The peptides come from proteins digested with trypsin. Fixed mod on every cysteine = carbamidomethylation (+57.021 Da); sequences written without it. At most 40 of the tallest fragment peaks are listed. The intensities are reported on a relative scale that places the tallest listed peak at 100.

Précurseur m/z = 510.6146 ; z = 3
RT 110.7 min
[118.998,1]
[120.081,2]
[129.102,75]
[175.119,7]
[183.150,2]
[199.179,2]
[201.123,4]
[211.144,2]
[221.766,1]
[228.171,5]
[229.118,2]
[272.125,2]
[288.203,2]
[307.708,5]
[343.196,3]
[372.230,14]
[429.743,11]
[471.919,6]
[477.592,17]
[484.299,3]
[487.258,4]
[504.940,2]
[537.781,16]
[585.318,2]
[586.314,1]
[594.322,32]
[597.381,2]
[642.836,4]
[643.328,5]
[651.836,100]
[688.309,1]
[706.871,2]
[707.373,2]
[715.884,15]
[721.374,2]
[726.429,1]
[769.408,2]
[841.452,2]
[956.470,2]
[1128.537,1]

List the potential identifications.
- VKDLTDDELGRIR: very strong

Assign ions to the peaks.
y1 175.12, internal-DL-CO 201.12, b2-NH3 211.14, b2 228.17, internal-DL 229.12, y2 288.20, y5++ 307.71, b3 343.20, y6++ 372.23, y7++ 429.74, y12+++ 477.59, y4-NH3 484.30, y8++ 487.26, parent-NH3+++ 504.94, y9++ 537.78, y10-H2O++ 585.32, y10++ 594.32, y5-NH3 597.38, y11-H2O++ 642.84, y11-NH3++ 643.33, y11++ 651.84, y12-H2O++ 706.87, y12-NH3++ 707.37, y12++ 715.88, y6-NH3 726.43, y7-NH3 841.45, y8-NH3 956.47